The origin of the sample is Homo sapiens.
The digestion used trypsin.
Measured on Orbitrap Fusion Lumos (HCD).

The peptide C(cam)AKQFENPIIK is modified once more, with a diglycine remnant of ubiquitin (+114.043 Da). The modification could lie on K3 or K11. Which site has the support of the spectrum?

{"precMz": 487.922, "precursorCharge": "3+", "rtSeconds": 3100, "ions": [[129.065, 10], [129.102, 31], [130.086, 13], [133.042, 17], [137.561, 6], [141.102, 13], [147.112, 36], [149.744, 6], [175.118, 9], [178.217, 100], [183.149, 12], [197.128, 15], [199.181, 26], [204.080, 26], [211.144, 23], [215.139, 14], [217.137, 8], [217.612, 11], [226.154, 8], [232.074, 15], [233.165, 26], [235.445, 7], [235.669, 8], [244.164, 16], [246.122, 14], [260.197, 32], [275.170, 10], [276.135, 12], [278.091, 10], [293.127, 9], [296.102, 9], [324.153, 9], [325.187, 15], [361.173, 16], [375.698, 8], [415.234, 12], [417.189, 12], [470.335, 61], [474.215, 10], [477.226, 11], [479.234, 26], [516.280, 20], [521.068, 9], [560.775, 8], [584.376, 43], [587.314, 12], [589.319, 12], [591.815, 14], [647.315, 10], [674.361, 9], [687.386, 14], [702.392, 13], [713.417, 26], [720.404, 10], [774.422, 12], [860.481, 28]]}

Localized to K3: C(cam)AK(gg)QFENPIIK. K3, not K11, is consistent with y1 at 147.112, y2 at 260.197 and y4 at 470.335.

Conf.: 0.99
Ion assignments:
147.112	y1
260.197	y2
470.335	y4
235.669	y4^2
584.376	y5
713.417	y6
860.481	y7
232.074	b2
474.215	b3
129.102	y1-H2O
130.086	y1-NH3
293.127	b4-NH3^2
133.042	a1
204.080	a2
325.187	internal NPI
647.315	internal K(gg)QFE